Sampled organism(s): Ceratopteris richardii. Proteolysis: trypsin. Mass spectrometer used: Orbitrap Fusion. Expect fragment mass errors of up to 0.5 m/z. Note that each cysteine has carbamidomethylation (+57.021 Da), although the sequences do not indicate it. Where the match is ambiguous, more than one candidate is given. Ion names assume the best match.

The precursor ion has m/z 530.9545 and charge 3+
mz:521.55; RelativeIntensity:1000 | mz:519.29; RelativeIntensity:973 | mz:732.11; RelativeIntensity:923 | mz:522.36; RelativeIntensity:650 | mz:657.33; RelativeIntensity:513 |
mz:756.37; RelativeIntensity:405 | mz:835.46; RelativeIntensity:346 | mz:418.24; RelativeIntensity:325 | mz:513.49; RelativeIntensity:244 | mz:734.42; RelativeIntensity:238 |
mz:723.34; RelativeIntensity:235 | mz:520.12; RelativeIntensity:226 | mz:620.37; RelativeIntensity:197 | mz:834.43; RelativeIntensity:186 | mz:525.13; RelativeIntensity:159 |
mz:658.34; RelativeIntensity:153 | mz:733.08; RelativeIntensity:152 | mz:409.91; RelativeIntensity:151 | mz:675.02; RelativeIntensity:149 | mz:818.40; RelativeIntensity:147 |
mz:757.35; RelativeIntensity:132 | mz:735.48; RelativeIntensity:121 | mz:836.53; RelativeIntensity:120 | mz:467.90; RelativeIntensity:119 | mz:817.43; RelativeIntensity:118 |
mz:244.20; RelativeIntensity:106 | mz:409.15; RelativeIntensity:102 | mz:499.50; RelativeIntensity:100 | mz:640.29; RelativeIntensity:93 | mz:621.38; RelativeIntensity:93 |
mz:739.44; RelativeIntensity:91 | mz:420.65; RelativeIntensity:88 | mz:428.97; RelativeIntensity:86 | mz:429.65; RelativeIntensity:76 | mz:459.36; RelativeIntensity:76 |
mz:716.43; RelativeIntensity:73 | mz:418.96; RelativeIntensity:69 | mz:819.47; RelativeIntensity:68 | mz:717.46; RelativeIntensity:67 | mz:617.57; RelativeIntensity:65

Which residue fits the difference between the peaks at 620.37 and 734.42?
Gap: 114.05 | Match: asparagine (N) | Residue mass: 114.04

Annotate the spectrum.
m/z 244.20: y2
m/z 418.24: y7++
m/z 429.65: b8++
m/z 467.90: y8++
m/z 519.29: y4
m/z 520.12: y4 13C
m/z 525.13: precursor-H2O+++
m/z 617.57: y11++
m/z 620.37: y5
m/z 621.38: y5 13C
m/z 640.29: b6-NH3
m/z 657.33: b6
m/z 658.34: b6 13C
m/z 675.02: y12++
m/z 716.43: y6-H2O
m/z 732.11: y13++
m/z 734.42: y6
m/z 735.48: y6 13C
m/z 756.37: b7
m/z 757.35: b7 13C
m/z 817.43: y7-H2O
m/z 818.40: y7-NH3
m/z 819.47: y7-NH3 13C
m/z 835.46: y7
m/z 836.53: y7 13C

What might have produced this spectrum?
  KNDEGLVTNTFKPK	99%

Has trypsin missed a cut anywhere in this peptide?
Cleavage did not occur after K1; the total is 1.

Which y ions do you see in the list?
y2, y4, y5, y6, y7, y8, y11, y12 and y13.